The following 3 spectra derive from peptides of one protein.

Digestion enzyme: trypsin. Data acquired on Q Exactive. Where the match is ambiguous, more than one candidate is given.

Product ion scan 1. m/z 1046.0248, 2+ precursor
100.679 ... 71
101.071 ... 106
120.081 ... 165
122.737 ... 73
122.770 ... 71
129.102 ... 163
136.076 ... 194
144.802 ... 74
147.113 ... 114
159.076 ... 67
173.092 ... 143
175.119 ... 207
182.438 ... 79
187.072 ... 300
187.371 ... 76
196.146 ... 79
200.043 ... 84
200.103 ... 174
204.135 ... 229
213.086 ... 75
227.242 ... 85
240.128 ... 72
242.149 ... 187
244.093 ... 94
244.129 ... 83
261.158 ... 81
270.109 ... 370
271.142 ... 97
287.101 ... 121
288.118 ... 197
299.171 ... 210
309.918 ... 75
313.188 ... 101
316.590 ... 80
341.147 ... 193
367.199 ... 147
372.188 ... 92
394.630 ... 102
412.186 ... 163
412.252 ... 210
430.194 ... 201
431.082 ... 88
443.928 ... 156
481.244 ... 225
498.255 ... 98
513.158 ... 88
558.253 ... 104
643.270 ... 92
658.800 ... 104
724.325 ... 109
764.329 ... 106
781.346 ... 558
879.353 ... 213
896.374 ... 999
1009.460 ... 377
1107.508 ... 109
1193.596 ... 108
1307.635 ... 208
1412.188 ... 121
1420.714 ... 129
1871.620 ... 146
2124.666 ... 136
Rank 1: GETAAQILNAIIN(deam)GNENYGK
Confidence: 99%
Alternative assignments: nothing close
Marked peaks: immonium Q 101.071, y1-H2O 129.102, immonium Y 136.076, y1 147.113, a2 159.076, internal TA 173.092, b2 187.072, internal AQ 200.103, y2 204.135, internal QI 242.149, internal NE 244.093, internal TAA 244.129, b3-H2O 270.109, internal AAQ 271.142, internal N(deam)GN 287.101, b3 288.118, internal LNA 299.171, internal AQI 313.188, b4-H2O 341.147, y3 367.199, internal TAAQ 372.188, b5-H2O 412.186, b5 430.194, y4 481.244, b6 558.253, y6 724.325, y7-NH3 764.329, y7 781.346, y8-NH3 879.353, y8 896.374, y9 1009.460, y11 1193.596, y12 1307.635, y13 1420.714

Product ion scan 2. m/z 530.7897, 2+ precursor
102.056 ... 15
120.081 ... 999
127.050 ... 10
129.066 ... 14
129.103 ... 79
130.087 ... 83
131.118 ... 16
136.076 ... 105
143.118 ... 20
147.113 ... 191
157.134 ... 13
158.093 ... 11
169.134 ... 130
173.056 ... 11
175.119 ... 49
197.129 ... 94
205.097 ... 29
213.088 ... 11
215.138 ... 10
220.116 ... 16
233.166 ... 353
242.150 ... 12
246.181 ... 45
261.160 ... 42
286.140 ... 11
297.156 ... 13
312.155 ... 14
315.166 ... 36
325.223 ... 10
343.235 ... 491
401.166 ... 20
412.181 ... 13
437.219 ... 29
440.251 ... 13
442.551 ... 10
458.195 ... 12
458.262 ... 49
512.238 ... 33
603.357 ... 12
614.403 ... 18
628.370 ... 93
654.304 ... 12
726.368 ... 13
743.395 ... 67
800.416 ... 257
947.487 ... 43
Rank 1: LFGN(deam)GIDPVK
Confidence: 99%
Alternative assignments: nothing close
Marked peaks: immonium F 120.081, y1-H2O 129.103, y1-NH3 130.087, y1 147.113, internal PV-CO 169.134, internal GN(deam) 173.056, internal PV 197.129, internal FG 205.097, internal DP 213.088, a2 233.166, y2 246.181, b2 261.160, internal N(deam)GI 286.140, internal DPV 312.155, y3-H2O 325.223, y3 343.235, internal N(deam)GID 401.166, y4-H2O 440.251, y4 458.262, y6 628.370, y7-NH3 726.368, y7 743.395, y8 800.416, y9 947.487

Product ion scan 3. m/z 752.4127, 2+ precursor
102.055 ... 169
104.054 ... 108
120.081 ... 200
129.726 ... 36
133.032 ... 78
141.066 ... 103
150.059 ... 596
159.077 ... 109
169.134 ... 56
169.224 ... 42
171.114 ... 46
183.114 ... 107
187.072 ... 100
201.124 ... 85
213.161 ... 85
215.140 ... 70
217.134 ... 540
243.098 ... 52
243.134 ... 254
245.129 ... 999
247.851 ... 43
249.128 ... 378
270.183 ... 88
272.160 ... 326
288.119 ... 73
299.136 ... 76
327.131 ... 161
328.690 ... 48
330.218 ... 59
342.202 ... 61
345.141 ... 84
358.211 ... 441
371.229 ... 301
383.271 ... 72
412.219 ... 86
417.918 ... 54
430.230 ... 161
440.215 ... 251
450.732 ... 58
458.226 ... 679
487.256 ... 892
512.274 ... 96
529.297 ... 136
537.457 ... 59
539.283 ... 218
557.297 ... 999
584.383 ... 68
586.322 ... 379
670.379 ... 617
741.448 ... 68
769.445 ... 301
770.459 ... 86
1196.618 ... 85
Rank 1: N(deam)ATGLVIVPFLEVM
Confidence: 98%
Alternative assignments: nothing close
Marked peaks: immonium E 102.055, immonium M 104.054, immonium F 120.081, y1 150.059, a2 159.077, internal GL 171.114, b2 187.072, internal LV 213.161, internal LE-CO 215.140, internal PF-CO 217.134, internal LE 243.134, internal PF 245.129, y2 249.128, internal GLV 270.183, internal TGL 272.160, b3 288.119, b4-H2O 327.131, internal LEV 342.202, b4 345.141, internal PFL 358.211, internal TGLV 371.229, a5 430.230, b5-H2O 440.215, b5 458.226, internal PFLE 487.256, a6 529.297, b6-H2O 539.283, b6 557.297, internal PFLEV 586.322, b7 670.379, a8 741.448, b8 769.445

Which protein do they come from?
Arginine--tRNA ligase (argS, A0AA87TEW0, Treponema medium).

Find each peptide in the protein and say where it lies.
GETAAQILNAIINGNENYGK (97-116), LFGNGIDPVK (185-194), NATGLVIVPFLEVM (574-587).

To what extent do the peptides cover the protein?
44/587 residues (7%).